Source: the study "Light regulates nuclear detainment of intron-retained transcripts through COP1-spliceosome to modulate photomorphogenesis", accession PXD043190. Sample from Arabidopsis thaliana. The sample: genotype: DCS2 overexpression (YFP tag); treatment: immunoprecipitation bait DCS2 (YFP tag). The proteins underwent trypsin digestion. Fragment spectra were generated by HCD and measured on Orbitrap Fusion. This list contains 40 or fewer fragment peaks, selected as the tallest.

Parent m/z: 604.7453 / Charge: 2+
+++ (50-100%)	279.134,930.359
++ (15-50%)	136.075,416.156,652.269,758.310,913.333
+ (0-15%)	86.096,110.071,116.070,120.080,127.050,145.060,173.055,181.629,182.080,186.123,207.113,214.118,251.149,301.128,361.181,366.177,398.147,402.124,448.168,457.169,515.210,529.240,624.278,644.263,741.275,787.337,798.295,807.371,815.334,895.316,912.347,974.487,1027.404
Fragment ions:
86.10,imm(L/I)
110.07,imm(H)
136.08,imm(Y)
145.06,a2
173.06,b2
182.08,y1
251.15,int(LH)
279.13,y2
301.13,int(HY)
366.18,int(DLH)
402.12,b4
416.16,int(HYD)
457.17,b8-NH3^2+
515.21,b5
529.24,int(DLHY)
652.27,b6
787.34,a7
798.30,b7-NH3
807.37,y6
815.33,b7
912.35,b8-H2O
913.33,b8-NH3
930.36,b8
1027.40,b9
Rank 1: GDNDLHYDPY (prob. 99%)
Mods: none; Formula: C53H69N13O20; Calculated monoisotopic mass: 1207.4782 Da; Precursor error: -1.8 ppm; Matched intensity: 73%; Backbone bonds with an ion: 7 of 9; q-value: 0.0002; Species: Arabidopsis thaliana; Termini: one end was not made by the enzyme